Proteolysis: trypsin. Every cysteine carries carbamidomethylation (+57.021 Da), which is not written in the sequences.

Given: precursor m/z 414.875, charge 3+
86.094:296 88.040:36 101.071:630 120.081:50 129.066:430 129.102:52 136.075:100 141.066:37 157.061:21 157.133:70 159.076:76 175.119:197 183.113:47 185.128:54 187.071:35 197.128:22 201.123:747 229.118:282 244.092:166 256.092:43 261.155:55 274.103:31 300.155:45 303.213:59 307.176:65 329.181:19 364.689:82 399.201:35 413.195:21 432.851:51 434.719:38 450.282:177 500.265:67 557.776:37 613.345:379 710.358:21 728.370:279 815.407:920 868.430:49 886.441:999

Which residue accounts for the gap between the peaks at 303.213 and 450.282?
Difference 147.069, in line with phenylalanine (F) (residue mass 147.068).

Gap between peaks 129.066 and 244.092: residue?
With a residue mass of 115.027, aspartate (D) matches the gap of 115.026.

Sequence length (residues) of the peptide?
Length: 11 residues.

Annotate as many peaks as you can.
88.04 imm D, 101.07 a2, 120.08 imm F, 129.07 b2, 136.08 imm Y, 141.07 int AS-H2O, 157.13 int LA-CO, 159.08 int AS, 175.12 y1, 185.13 int LA, 187.07 int AD, 201.12 int DL-CO, 229.12 int DL, 244.09 b3, 256.09 int ASD-H2O, 274.10 int ASD, 300.16 int ADL, 303.21 y2, 307.18 y4 2+, 364.69 y5 2+, 399.20 y6-H2O 2+, 434.72 y7-H2O 2+, 450.28 y3, 500.27 y8 2+, 557.78 y9 2+, 613.35 y4, 710.36 y5-H2O, 728.37 y5, 815.41 y6, 868.43 y7-H2O, 886.44 y7

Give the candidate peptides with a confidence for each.
GADLASDYFKR (0.99)